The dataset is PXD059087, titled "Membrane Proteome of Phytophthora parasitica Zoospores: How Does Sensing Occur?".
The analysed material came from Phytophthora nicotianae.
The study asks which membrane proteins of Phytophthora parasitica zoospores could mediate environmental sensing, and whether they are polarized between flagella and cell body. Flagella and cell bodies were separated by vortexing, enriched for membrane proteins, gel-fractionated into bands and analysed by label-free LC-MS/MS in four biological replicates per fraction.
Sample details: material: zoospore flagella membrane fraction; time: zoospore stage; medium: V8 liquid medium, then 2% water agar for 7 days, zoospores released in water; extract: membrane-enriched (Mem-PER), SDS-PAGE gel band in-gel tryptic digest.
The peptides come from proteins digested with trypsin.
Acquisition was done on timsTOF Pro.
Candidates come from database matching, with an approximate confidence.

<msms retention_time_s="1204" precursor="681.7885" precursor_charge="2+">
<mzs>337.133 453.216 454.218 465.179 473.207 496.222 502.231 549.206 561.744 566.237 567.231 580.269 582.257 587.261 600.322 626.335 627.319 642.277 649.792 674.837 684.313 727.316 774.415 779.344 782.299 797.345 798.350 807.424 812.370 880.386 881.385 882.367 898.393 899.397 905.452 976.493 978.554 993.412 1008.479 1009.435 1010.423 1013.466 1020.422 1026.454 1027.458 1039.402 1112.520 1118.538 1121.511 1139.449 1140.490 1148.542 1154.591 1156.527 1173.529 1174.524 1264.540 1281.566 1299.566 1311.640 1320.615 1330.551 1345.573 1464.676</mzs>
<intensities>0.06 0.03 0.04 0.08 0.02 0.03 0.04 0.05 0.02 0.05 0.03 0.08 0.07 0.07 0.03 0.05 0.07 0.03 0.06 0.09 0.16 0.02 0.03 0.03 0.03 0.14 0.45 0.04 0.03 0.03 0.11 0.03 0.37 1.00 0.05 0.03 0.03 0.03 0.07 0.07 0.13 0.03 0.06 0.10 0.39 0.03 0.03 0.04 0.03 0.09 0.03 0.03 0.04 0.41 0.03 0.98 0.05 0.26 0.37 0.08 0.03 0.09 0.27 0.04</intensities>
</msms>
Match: [Acetyl]-M[Oxidation]FQTNTEYDR, confident, 99%
Modifications: acetylation on the N-terminus and oxidation on M1
Theoretical neutral mass: 1361.5558 Da
Precursor error: +4.9 ppm
Matched intensity: 18%
Bonds covered: 6 of 9
Source protein: Proteasome subunit alpha type (AM587_10011840, W2G0V2)
Position in protein: 1-10
Species: Phytophthora nicotianae
Observed mass: 1361.562 Da
Assignments:
453.216 → y3
465.179 → b3
502.231 → b4-CH4SO
549.206 → b4-NH3
566.237 → b4
582.257 → y4
587.261 → y9 2+
649.792 → p-CH4SO 2+
779.344 → y6-H2O
797.345 → y6
880.386 → y7-H2O
881.385 → y7-NH3
898.393 → y7
1009.435 → y8-NH3
1026.454 → y8
1173.529 → y9